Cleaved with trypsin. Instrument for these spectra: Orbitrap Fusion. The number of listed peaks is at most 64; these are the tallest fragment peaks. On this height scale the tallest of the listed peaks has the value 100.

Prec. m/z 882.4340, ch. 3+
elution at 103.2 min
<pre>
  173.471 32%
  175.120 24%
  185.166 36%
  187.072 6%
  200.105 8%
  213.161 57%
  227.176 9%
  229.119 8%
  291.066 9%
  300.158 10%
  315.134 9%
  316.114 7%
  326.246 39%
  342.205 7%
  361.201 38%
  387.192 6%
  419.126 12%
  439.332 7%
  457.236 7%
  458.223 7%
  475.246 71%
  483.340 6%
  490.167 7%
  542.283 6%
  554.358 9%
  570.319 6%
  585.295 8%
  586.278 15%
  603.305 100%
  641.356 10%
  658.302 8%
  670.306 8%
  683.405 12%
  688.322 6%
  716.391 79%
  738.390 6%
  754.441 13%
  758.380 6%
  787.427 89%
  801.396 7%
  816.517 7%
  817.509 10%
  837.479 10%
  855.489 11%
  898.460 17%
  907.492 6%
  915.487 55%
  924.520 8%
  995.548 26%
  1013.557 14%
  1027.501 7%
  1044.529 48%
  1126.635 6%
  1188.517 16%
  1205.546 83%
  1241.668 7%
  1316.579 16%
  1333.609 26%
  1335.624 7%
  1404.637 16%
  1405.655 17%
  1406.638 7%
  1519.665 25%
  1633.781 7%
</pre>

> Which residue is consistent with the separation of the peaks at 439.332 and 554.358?
Gap of 115.026 observed, consistent with residue mass 115.027 for aspartate (D).

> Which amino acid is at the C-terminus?
Arginine, i.e. R.

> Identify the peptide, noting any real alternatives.
VLILDEATSALDAQC[Carboxymethyl]EQALQNWR
Assignment confidence: 99%

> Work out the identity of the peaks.
175.12 = y1, 361.20 = y2, 475.25 = y3, 603.31 = y4, 716.39 = y5, 787.43 = y6, 915.49 = y7, 1044.53 = y8, 1205.55 = y9, 1333.61 = y10, 1404.64 = y11, 1519.67 = y12, 213.16 = b2, 326.25 = b3, 439.33 = b4, 554.36 = b5, 683.41 = b6, 754.44 = b7, 855.49 = b8, 1013.56 = b10, 1126.64 = b11, 1241.67 = b12, 457.24 = y3-H2O, 458.22 = y3-NH3, 585.30 = y4-H2O, 586.28 = y4-NH3, 898.46 = y7-NH3, 1027.50 = y8-NH3, 1188.52 = y9-NH3, 1316.58 = y10-NH3, 658.30 = y10-H2O(2+), 837.48 = b8-H2O, 924.52 = b9-H2O, 995.55 = b10-H2O, 185.17 = a2, 187.07 = internal-DA, 200.11 = internal-AQ, 227.18 = internal-LI, 229.12 = internal-LD, 291.07 = internal-C[Carboxymethyl]E, 300.16 = internal-ALD, 315.13 = internal-DAQ, 316.11 = internal-DEA, 342.21 = internal-ILD, 387.19 = internal-SALD, 419.13 = internal-QC[Carboxymethyl]E, 490.17 = internal-AQC[Carboxymethyl]E

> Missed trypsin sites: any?
No missed sites.

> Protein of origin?
Antigen peptide transporter 2 (Tap2, P36371), residues 626 to 648.

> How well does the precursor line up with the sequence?
Theory gives m/z 882.4340; the error is then 0.0 ppm.

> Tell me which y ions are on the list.
y1, y2, y3, y4, y5, y6, y7, y8, y9, y10, y11 and y12.